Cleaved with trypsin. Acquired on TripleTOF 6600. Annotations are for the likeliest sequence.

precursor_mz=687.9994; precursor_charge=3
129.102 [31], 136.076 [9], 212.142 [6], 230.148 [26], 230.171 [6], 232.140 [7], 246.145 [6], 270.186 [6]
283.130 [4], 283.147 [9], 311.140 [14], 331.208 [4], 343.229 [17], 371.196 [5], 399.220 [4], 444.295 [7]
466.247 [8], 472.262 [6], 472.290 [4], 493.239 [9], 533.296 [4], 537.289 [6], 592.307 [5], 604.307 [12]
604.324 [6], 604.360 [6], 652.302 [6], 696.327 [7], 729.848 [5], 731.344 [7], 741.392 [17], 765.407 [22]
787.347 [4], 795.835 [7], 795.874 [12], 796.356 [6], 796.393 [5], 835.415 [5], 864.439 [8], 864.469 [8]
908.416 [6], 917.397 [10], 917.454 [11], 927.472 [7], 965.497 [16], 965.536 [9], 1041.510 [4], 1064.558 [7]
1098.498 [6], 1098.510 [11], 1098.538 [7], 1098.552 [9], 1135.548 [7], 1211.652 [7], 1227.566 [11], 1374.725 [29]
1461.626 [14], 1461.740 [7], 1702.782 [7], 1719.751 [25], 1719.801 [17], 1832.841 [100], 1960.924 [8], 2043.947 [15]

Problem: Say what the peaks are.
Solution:
232.14,y2
331.21,y3
444.30,y4
604.32,y5
741.39,y6
371.20,y6^2+
927.47,y7
1041.51,y8
1098.54,y9
1227.57,y10
731.34,y12^2+
795.87,y13^2+
1719.75,y14
1832.84,y15
1960.92,y16
230.15,b2
343.23,b3
835.42,b7
1135.55,b10
729.85,b12^2+
787.35,y13-17^2+
908.42,y15-17^2+
212.14,b2-18
652.30,b11-18^2+
136.08,imm Y

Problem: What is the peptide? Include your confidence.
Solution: TKLEEAYEGNWHC[Carbamidomethyl]IVGR
Match probability: 0.99

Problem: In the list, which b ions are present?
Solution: b2, b3, b7, b10 and b12.

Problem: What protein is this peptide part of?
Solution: Dynein light chain type 1 (X801_02219, A0A1S8X5Z0), residues 44 to 60.

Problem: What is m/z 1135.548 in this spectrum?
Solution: That peak, m/z 1135.548, is b10: the first 10 residues (TKLEEAYEGN), charge 1+.